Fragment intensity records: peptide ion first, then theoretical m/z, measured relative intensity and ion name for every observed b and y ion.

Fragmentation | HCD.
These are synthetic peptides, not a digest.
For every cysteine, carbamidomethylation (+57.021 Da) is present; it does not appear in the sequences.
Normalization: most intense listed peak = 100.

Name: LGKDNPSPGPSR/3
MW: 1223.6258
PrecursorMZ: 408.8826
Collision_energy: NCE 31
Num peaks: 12
171.113 4 b2
175.119 6 y1
257.143 13 y5^2
262.151 2 y2
356.685 3 b7^2
359.204 5 y3
416.225 9 y4
513.278 100 y5
528.278 20 b5
600.310 3 y6
697.363 2 y7
712.362 2 b7

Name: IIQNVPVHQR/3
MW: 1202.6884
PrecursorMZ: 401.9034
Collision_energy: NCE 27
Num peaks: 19
175.119 4 y1
220.622 2 y3^2
227.175 8 b2
270.156 1 y4^2
303.178 6 y2
318.682 29 y5^2
355.234 1 b3
368.217 4 y6^2
425.238 3 y7^2
440.236 15 y3
469.277 1 b4
489.267 13 y8^2
539.305 6 y4
545.809 12 y9^2
568.345 1 b5
636.358 100 y5
735.426 11 y6
849.469 15 y7
977.528 1 y8

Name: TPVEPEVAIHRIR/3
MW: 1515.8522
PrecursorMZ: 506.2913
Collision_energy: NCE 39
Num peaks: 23
175.119 17 y1
199.108 17 b2
222.656 1 y3^2
288.203 5 y2
291.185 2 y4^2
298.176 6 b3
347.727 2 y5^2
383.246 4 y6^2
427.219 3 b4
432.780 19 y7^2
444.304 2 y3
497.301 6 y8^2
545.828 100 y9^2
581.363 5 y4
610.349 33 y10^2
615.336 1 b11^2
659.883 28 y11^2
694.447 2 y5
708.410 5 y12^2
765.484 4 y6
864.553 2 y7
993.595 1 y8
1090.648 3 y9

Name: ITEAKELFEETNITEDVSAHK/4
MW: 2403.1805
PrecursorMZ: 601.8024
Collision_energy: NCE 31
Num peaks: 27
147.113 41 y1
215.139 56 b2
272.160 4 b5^2
284.172 20 y2
355.209 8 y3
393.193 6 y7^2
442.241 28 y4
443.717 25 y8^2
500.259 12 y9^2
531.279 5 b9^2
541.309 22 y5
543.314 4 b5
557.280 14 y10^2
595.801 5 b10^2
607.804 15 y11^2
646.324 6 b11^2
656.336 48 y6
672.356 29 b6
703.346 12 b12^2
736.847 12 y13^2
753.366 15 b20^3
764.373 12 y20^3
785.379 66 y7
810.381 11 y14^2
886.427 100 y8
999.511 19 y9
1113.553 7 y10

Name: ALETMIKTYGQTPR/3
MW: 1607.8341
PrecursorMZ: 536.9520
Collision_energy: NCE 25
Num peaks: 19
185.128 25 b2
272.172 1 y2
314.171 5 b3
373.219 3 y3
415.219 2 b4
475.756 10 y8^2
501.278 3 y4
532.298 12 y9^2
546.259 1 b5
558.299 8 y5
597.819 13 y10^2
648.342 48 y11^2
712.864 100 y12^2
721.363 7 y6
769.406 5 y13^2
822.410 11 y7
888.486 1 b8
950.505 6 y8
1063.589 1 y9

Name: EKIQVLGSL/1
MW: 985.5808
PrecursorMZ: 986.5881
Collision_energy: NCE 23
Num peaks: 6
499.287 17 b4
598.356 65 b5
616.366 22 y6
711.440 100 b6
768.461 37 b7
855.493 60 b8

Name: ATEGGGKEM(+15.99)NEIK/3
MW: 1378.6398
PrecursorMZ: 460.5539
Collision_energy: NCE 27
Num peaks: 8
147.113 18 y1
173.092 21 b2
260.197 7 y2
482.742 8 y8^2
511.253 15 y9^2
539.763 70 y10^2
604.285 100 y11^2
654.809 10 y12^2